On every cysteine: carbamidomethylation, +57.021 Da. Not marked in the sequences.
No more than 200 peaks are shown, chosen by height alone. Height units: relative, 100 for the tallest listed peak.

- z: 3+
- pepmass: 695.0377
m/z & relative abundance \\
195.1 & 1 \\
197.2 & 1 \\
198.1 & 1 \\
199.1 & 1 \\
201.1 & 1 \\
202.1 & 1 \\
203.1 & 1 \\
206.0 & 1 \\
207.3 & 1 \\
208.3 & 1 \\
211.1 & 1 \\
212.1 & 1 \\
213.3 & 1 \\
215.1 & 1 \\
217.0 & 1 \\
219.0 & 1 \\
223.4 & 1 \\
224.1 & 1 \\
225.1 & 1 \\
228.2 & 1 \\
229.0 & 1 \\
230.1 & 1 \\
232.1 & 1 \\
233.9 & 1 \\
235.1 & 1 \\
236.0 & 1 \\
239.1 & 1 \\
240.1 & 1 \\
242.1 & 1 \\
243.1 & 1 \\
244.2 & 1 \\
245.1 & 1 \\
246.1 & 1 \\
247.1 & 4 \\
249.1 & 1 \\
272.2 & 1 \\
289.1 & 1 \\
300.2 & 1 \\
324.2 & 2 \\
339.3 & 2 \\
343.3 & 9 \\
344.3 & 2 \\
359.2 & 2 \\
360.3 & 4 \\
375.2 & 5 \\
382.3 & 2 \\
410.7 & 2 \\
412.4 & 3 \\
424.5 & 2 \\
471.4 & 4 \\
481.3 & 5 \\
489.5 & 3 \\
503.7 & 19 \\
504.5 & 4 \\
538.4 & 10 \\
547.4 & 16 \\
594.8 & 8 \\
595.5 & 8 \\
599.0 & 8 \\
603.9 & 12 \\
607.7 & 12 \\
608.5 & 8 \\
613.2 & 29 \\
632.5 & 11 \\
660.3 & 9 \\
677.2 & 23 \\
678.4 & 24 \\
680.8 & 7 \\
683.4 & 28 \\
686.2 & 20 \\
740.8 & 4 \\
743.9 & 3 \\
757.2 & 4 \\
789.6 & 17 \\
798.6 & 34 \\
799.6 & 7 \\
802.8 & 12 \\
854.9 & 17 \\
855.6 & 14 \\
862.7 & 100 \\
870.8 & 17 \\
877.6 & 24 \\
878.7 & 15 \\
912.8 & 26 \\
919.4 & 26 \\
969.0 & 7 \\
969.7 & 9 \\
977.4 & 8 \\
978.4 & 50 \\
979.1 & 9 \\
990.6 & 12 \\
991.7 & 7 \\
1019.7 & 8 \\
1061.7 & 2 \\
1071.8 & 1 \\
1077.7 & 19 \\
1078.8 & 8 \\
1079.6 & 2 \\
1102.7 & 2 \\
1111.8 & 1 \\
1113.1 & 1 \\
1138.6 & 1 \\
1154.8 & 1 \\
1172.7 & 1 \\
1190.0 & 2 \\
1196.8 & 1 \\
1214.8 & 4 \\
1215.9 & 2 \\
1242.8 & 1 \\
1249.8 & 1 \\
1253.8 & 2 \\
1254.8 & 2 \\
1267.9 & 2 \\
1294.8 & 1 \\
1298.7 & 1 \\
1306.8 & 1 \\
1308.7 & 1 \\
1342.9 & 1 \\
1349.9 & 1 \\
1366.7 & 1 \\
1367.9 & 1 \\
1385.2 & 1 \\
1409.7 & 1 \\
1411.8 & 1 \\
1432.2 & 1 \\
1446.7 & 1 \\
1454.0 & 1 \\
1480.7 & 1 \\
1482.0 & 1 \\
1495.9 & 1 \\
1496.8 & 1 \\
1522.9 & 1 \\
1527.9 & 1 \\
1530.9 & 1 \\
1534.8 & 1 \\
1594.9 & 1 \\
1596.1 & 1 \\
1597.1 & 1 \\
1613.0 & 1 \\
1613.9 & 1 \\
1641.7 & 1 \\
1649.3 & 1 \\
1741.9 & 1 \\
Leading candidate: KMDLPNGIHSLGYTNVPVK
Posterior probability: 99%
Mods: none; Elemental formula: C93H151N25O27S; Share of listed intensity explained: 46%; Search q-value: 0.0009; Protein match: Large ribosomal subunit protein bL9 (rplI, A6QD54); Protein positions: 114-132; Precursor neutral mass: 2082.091 Da; Order taken from the database: P5-I8, Y13-V16, V18-K19
Peak annotations:
m/z 343.3: y3
m/z 877.6: y8
m/z 990.6: y9
m/z 1077.7: y10
m/z 1214.8: y11
m/z 798.6: y15 2+
m/z 854.9: y16 2+
m/z 912.8: y17 2+
m/z 978.4: y18 2+
m/z 375.2: b3
m/z 503.7: b9 2+
m/z 547.4: b10 2+
m/z 603.9: b11 2+
m/z 632.5: b12 2+
m/z 870.8: b16 2+
m/z 919.4: b17 2+
m/z 599.0: y11-H2O 2+
m/z 789.6: y15-H2O 2+
m/z 471.4: b4-NH3
m/z 594.8: b11-H2O 2+
m/z 538.4: y5-H2O or b10-H2O 2+
m/z 878.7: y8 13C
m/z 991.7: y9 13C
m/z 1078.8: y10 13C
m/z 1215.9: y11 13C

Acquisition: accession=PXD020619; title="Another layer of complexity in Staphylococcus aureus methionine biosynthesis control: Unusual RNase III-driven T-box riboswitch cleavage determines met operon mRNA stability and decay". The sample under study is from Staphylococcus aureus subsp. aureus str. Newman. Experimental condition: strain: Newman; material: cells; medium: chemically defined medium without methionine; treatment: methionine addition after methionine deprivation; dose: 10 mM methionine. The protease here was trypsin. Fragment masses are of low resolution, good to about 0.5 m/z.